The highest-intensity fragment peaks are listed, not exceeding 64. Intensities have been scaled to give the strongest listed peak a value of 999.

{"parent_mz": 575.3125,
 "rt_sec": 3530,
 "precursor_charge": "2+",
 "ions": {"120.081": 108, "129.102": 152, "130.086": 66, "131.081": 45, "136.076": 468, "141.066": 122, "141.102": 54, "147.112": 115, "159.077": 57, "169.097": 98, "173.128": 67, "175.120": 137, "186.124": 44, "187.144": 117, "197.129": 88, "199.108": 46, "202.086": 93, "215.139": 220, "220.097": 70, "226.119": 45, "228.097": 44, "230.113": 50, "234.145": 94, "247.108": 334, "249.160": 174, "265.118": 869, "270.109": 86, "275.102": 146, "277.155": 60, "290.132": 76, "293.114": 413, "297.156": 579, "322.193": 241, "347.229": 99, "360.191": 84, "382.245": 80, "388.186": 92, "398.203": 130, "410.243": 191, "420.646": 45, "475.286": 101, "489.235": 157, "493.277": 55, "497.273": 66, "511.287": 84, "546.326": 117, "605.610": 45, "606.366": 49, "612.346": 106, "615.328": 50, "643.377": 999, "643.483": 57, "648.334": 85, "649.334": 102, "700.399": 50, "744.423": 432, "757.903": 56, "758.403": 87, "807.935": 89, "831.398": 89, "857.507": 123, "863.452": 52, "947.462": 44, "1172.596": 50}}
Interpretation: EYITPAQISK, high
Mass error: +2.4 ppm
Intensity explained: 70%
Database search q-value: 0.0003
Protein match: E3 UFM1-protein ligase 1 (UFL1, O94874)
Species: Homo sapiens
Residues the ladder does not order: E1-Y2
Identified fragments:
  643.377 y(6)
  265.118 a(2)
  297.156 internal PAQ
  136.076 immonium Y
  744.423 y(7)
  293.114 b(2)
  322.193 y(6)²⁺
  215.139 internal IT
  410.243 internal PAQI
  249.160 internal YI-CO
  489.235 b(4)-H2O
  129.102 y(1)-H2O
  275.102 b(2)-H2O
  398.203 internal TPAQ
  857.507 y(8)
  187.144 internal IT-CO
  546.326 y(5)
  147.112 y(1)
  475.286 y(4)
  347.229 y(3)
  169.097 internal PA
  234.145 y(2)
  388.186 b(3)-H2O
  197.129 internal IT-H2O
  497.273 internal PAQIS
  130.086 y(1)-NH3
  277.155 internal YI
  141.102 internal PA-CO
  199.108 internal TP

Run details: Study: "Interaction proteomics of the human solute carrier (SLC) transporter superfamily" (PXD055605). Material from Homo sapiens was analysed. Sample conditions: strain: HEK 293 Jump In T-REx; material: cells; genotype: overexpression of strep-HA-tagged SLC15A3; treatment: doxycycline induction; dose: 1 µg/mL doxycycline; time: 24 h induction; medium: high-glucose DMEM with 10% FBS; extract: StrepTactin affinity purification. Proteins were subjected to digestion with trypsin. Peptides were fragmented with HCD and the spectra were recorded on Q Exactive.